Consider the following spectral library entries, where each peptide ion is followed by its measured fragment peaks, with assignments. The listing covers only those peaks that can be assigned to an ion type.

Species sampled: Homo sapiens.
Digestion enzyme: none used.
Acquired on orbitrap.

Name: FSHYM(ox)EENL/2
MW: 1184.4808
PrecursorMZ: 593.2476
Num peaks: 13
110.071 469 imm. H
120.081 999 imm. F
132.102 269 y1+
136.076 740 imm. Y
207.113 214 a2+
229.119 286 y2-NH3+
235.108 261 b2+
354.156 245 b3-H2O+
372.167 536 b3+
507.235 267 a4+
535.231 352 b4+
682.264 265 b5+
811.306 324 b6+
Confidence: 99%